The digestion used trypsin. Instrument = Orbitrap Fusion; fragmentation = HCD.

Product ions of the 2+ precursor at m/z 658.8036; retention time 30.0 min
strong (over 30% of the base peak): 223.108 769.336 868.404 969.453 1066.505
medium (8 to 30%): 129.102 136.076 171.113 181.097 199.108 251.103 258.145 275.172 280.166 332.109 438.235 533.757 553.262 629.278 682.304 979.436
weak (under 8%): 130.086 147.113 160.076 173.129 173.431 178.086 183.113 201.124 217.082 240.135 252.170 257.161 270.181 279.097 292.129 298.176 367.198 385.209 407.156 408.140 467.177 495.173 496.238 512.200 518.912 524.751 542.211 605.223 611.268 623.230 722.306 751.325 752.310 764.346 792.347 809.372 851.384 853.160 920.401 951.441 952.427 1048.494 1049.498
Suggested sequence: SYPTVSEDYQK
ID confidence: high, 99%
Chemical formula: C58H85N13O22 | Monoisotopic mass: 1315.5932 Da | Error: -0.4 ppm | Matched intensity: 90% | Bond coverage: 9 of 10 | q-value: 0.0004 | Residues whose order the peaks leave open: S1-Y2
Identified fragments: 129.102: y(1)-H2O, 130.086: y(1)-NH3, 136.076: immonium Y, 147.113: y(1), 171.113: int. PT-CO, 173.129: int. TV-CO, 181.097: int. PT-H2O, 183.113: int. TV-H2O, 199.108: int. PT, 201.124: int. TV, 217.082: int. SE, 223.108: a(2), 251.103: b(2), 257.161: y(2)-H2O, 258.145: y(2)-NH3, 275.172: y(2), 279.097: int. DY, 280.166: int. PTV-H2O, 292.129: int. YQ, 298.176: int. PTV, 332.109: int. SED, 385.209: int. PTVS, 407.156: int. DYQ, 408.140: int. EDY, 438.235: y(3), 495.173: int. SEDY, 524.751: y(9)-H2O 2+, 533.757: y(9) 2+, 553.262: y(4), 629.278: int. PTVSED, 682.304: y(5), 751.325: y(6)-H2O, 752.310: y(6)-NH3, 764.346: b(7), 769.336: y(6), 851.384: y(7)-NH3, 868.404: y(7), 951.441: y(8)-H2O, 952.427: y(8)-NH3, 969.453: y(8), 1048.494: y(9)-H2O, 1049.498: y(9)-H2O isotope, 1066.505: y(9)